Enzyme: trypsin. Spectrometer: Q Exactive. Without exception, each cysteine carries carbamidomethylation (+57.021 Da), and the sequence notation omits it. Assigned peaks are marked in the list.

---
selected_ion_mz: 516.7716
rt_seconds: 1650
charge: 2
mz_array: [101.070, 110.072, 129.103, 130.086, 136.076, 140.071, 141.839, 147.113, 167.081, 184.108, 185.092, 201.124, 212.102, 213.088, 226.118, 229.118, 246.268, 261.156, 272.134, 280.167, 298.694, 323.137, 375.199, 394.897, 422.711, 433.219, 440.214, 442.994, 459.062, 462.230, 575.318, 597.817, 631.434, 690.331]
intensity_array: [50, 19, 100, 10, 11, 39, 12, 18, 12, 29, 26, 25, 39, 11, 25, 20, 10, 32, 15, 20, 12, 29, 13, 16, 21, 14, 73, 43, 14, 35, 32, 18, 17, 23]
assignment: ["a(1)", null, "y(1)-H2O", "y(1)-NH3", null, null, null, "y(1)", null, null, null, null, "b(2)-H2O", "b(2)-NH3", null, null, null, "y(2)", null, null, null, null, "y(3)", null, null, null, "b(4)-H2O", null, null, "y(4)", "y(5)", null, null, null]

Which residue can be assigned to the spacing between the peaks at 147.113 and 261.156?
Taking the difference yields 114.043, in agreement with asparagine (N), residue mass 114.043.

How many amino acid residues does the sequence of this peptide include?
Its length is 9 residues.

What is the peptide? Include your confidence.
QTLDLSNNK
Certainty: 99%